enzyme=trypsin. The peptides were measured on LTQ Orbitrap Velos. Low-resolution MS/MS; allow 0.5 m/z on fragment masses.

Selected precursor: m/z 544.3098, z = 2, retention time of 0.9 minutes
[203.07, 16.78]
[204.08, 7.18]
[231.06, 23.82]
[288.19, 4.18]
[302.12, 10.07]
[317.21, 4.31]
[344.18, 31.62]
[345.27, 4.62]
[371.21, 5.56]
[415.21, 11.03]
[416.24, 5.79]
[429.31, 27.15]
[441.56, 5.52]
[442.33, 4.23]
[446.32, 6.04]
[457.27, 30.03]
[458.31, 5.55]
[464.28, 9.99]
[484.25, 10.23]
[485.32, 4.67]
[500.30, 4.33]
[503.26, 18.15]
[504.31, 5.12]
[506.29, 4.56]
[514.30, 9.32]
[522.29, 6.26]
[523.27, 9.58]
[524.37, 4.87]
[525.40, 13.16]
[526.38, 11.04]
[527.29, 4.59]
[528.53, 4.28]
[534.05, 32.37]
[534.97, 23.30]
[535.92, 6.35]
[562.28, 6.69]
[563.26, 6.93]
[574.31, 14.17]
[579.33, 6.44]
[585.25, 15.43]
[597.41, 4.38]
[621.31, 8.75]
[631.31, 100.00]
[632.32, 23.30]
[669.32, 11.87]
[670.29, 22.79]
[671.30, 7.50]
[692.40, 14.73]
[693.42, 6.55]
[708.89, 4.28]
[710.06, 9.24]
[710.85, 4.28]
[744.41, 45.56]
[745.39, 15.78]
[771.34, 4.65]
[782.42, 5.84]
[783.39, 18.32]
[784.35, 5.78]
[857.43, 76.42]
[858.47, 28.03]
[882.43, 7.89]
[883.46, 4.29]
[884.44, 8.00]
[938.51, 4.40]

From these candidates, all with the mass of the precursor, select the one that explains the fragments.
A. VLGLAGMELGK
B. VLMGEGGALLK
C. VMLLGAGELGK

Answer: C (VMLLGAGELGK). Count of matched b and y ions: 5 for A, 2 for B and 16 for C.

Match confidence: confident, 99%
Interpreted peaks: a2 (203.07), y2 (204.08), b2 (231.06), y3 (317.21), b3 (344.18), a4 or y9^2+ (429.31), y4 (446.32), b4 (457.27), b4 M+1 (458.31), y5 (503.26), y5 M+1 (504.31), b5 (514.30), y6 (574.31), b6 (585.25), y7 (631.31), y7 M+1 (632.32), y8 (744.41), y8 M+1 (745.39), b8 (771.34), y9 (857.43), y9 M+1 (858.47), b9 (884.44)